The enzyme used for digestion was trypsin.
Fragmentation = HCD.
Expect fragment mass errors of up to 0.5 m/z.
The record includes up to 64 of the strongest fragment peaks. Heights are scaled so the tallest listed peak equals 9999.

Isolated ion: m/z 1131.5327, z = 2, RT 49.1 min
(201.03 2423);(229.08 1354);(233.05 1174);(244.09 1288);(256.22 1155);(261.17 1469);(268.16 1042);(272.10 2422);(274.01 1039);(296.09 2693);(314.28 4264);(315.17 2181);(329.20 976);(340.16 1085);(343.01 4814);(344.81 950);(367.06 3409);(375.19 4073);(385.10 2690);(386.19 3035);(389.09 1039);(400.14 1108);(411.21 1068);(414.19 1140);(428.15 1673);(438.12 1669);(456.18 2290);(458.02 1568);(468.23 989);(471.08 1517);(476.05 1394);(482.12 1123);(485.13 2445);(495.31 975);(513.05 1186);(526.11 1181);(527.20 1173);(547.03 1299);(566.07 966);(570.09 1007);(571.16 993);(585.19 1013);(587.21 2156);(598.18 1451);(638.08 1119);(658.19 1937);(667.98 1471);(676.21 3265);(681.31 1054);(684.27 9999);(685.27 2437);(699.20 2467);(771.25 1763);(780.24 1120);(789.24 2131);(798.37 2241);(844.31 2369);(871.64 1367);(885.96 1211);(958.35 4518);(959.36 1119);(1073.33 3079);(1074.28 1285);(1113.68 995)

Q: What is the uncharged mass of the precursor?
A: 2261.051 Da, i.e. (m/z − 1.00728) × 2.

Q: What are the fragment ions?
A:
mz,ion
684.27,y6
958.35,y8
314.28,b3
375.19,y3
367.06,b4-H2O
676.21,y11 2+
1073.33,y9
296.09,b3-H2O
385.10,b4
699.20,b8
485.13,a6
685.27,y6 isotope
201.03,b2
844.31,y7
456.18,b5
798.37,b9
587.21,y5
428.15,a5
438.12,b5-H2O
1074.28,y9 isotope
513.05,b6
780.24,b9-H2O
959.36,y8 isotope
681.31,b8-H2O
274.01,y2

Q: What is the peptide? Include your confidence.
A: EAIAAGADVIMFDNC[Carbamidomethyl]PPDTVR (99%)